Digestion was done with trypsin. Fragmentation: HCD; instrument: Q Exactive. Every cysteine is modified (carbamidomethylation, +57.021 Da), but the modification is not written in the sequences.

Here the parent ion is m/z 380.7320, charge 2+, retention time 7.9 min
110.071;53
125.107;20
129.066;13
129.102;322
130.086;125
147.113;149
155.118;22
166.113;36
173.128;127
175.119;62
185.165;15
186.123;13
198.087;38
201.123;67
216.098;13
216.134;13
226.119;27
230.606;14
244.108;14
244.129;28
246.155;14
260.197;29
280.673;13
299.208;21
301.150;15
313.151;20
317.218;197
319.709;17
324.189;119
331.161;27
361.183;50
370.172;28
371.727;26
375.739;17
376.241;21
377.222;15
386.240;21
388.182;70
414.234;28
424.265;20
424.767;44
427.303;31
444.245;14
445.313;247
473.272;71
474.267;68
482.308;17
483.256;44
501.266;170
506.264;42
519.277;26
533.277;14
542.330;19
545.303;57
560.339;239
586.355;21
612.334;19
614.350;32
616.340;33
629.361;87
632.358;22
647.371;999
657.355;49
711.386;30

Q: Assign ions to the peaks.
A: y_1 +K at 147.113 | y_2 +L at 260.197 | y_3 +G at 317.218 | y_4 +K at 445.313 | y_5 +D at 560.339 | y_5++ at 280.673 | y_6 +S at 647.371 | y_6++ at 324.189 | b_2 +LS at 201.123 | b_4 +DK at 444.245 | b_5 +G at 501.266 | b_6 +L at 614.350 | y_1-H2O at 129.102 | y_1-NH3 at 130.086 | y_3-H2O at 299.208 | y_4-H2O at 427.303 | y_5-H2O at 542.330 | y_6-H2O at 629.361 | b_5-H2O at 483.256 | a_2 at 173.128 | a_5 at 473.272 | a_6 at 586.355 | precursor-H2O++ at 371.727 | int. KG at 186.123 | int. DK-CO at 216.134 | int. DK at 244.129 | int. DKG at 301.150 | int. SDK-H2O at 313.151 | int. SDK at 331.161 | int. SDKG at 388.182 | int. DKGL at 414.234

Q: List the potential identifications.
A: LSDKGLK 99%

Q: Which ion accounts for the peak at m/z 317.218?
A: The peak at m/z 317.218 is assigned to y_3, which represents the last 3 residues (GLK), charge 1+.